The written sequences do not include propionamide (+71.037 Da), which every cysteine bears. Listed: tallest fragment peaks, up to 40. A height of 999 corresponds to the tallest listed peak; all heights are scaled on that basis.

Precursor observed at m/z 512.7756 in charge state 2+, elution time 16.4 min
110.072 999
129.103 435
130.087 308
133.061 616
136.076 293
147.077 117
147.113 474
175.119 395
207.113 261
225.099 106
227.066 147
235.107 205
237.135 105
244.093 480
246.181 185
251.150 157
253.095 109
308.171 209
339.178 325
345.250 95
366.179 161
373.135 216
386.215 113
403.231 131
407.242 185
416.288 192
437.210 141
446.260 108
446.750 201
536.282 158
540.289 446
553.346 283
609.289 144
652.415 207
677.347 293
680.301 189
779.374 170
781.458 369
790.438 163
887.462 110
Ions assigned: 147.11 [y1+], 246.18 [y2+], 345.25 [y3+], 416.29 [y4+], 553.35 [y5+], 652.42 [y6+], 781.46 [y7+], 244.09 [b2+], 373.14 [b3+], 680.30 [b6+], 779.37 [b7+], 129.10 [y1-H2O+], 130.09 [y1-NH3+], 446.26 [y8-H2O++], 446.75 [y8-NH3++], 227.07 [b2-NH3+], 237.14 [internal-VH], 308.17 [internal-VHA], 366.18 [internal-EVH], 407.24 [internal-VHAV], 110.07 [immonium H]
Suggested sequence: DQEVHAVVK - secure
Modified residues: none
Chemical formula: C44H73N13O15
Calculated monoisotopic mass: 1023.5349 Da
Intensity explained: 57%
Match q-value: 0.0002
Measured neutral mass: 1023.537 Da

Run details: Proteins were subjected to digestion with trypsin. Instrument: Q Exactive.